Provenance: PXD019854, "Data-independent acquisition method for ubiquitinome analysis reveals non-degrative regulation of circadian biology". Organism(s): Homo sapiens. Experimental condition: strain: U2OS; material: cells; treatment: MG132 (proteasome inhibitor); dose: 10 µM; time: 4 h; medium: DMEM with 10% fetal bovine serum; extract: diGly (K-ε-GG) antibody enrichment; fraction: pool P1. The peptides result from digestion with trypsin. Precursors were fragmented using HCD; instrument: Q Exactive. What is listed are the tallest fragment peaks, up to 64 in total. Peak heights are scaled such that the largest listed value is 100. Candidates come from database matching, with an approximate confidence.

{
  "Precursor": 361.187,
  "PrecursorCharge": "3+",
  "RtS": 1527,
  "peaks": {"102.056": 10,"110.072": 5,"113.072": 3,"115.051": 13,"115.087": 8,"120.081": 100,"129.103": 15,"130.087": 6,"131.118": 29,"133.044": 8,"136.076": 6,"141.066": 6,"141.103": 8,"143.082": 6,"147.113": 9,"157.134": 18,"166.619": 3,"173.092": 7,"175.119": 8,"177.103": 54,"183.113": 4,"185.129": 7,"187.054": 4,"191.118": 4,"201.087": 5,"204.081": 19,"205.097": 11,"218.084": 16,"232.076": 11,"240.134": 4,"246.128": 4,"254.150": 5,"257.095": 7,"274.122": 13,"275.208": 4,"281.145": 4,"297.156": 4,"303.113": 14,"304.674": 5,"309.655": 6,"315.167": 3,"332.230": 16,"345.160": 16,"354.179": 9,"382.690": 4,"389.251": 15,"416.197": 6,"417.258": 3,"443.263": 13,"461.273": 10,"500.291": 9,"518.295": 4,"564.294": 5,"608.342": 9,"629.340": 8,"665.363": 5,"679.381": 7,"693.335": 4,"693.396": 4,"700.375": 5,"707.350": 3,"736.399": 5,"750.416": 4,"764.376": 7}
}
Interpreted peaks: 175.12 -> y1 | 417.26 -> y2 | 564.29 -> y3 | 693.34 -> y4 | 764.38 -> y5 | 382.69 -> y5^2 | 205.10 -> b2 | 500.29 -> y3-64 | 629.34 -> y4-64 | 700.38 -> y5-64 | 177.10 -> a2 | 102.06 -> E immonium | 120.08 -> F immonium
Likeliest peptide: GFLAEM[Oxidation]K[GG]R [almost certain, 99%]
Chemical formula: C46H76N14O14S
Backbone bonds with an ion: 6 of 7
Precursor neutral mass: 1080.539 Da
Residues whose order the peaks leave open: G1-F2